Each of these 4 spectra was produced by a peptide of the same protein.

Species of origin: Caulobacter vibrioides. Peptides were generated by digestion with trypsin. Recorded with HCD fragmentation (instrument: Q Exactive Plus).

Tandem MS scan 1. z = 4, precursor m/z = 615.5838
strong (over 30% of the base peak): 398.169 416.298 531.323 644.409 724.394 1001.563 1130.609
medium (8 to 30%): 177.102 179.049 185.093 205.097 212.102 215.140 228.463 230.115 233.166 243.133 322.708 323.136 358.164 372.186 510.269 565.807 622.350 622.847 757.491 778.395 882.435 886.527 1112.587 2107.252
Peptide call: QTQGLKDQLGFIEDELIDLRK (very strong, 99%)
Ions assigned: 177.102 is int. GF-CO | 205.097 is int. GF | 212.102 is b2-H2O | 215.140 is int. IE-CO | 230.115 is b2 | 243.133 is int. IE | 322.708 is y5^2 | 358.164 is int. IED | 372.186 is int. KDQ | 398.169 is b4-NH3 | 416.298 is y3 | 510.269 is b5-H2O | 531.323 is y4 | 565.807 is y9^2 | 622.350 is y10^2 | 622.847 is y10^2 M+1 | 644.409 is y5 | 724.394 is y12^2 | 757.491 is y6 | 778.395 is b14-H2O^2 | 882.435 is b8-NH3 | 1001.563 is y8 | 1112.587 is y9-H2O | 1130.609 is y9

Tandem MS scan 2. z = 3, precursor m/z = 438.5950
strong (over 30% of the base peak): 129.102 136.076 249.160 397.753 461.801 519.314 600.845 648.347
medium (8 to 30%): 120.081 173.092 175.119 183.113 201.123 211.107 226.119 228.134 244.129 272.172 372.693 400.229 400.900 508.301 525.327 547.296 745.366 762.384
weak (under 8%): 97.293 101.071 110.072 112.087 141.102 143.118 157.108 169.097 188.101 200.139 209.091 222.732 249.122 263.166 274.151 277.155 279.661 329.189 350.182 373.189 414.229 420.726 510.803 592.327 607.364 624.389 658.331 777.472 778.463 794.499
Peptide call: LYDKGLVPRPR (very strong, 99%)
Ions assigned: 112.087 is imm. R-NH3 | 136.076 is imm. Y | 157.108 is y1-H2O | 175.119 is y1 | 244.129 is int. DK | 249.160 is a2 | 263.166 is y4^2 | 272.172 is y2 | 277.155 is b2 | 397.753 is y7^2 | 400.900 is y10^3 | 461.801 is y8^2 | 508.301 is y4-NH3 | 510.803 is y9-NH3^2 | 519.314 is y9^2 | 525.327 is y4 | 592.327 is y10-NH3^2 | 600.845 is y10^2 | 607.364 is y5-NH3 | 624.389 is y5 | 777.472 is y7-NH3 | 794.499 is y7

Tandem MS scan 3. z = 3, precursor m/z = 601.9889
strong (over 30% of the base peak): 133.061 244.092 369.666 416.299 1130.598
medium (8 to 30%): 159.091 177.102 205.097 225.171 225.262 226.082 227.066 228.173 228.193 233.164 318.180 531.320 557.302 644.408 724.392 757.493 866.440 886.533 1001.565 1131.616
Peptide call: DQLGFIEDELIDLRK (very strong, 99%)
Ions assigned: 177.102 is int. GF-CO | 205.097 is int. GF | 226.082 is b2-H2O | 227.066 is b2-NH3 | 244.092 is b2 | 318.180 is int. LGF | 416.299 is y3 | 531.320 is y4 | 644.408 is y5 | 724.392 is y12^2 | 757.493 is y6 | 886.533 is y7 | 1001.565 is y8 | 1130.598 is y9

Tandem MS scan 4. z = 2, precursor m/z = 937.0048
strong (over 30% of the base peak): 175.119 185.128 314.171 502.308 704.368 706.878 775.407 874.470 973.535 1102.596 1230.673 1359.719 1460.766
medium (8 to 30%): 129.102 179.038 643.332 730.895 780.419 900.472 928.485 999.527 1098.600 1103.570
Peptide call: LAEVTEKEVVASDAQKR (very strong, 99%)
Ions assigned: 175.119 is y1 | 185.128 is b2 | 314.171 is b3 | 502.308 is y4 | 643.332 is b6 | 704.368 is y6 | 730.895 is y13^2 | 775.407 is y7 | 780.419 is y14^2 | 874.470 is y8 | 900.472 is b8 | 928.485 is precursor-NH3^2 | 973.535 is y9 | 999.527 is b9 | 1098.600 is b10 | 1102.596 is y10 | 1230.673 is y11 | 1359.719 is y12 | 1460.766 is y13

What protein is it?
Membrane fusion protein (MFP) family protein (rsaE, A0A0H3C6E1).

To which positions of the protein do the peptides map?
QTQGLKDQLGFIEDELIDLRK (180-200), DQLGFIEDELIDLRK (186-200), LYDKGLVPRPR (201-211), LAEVTEKEVVASDAQKR (269-285).

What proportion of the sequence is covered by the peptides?
Sequence coverage: 49/436 residues, 11%.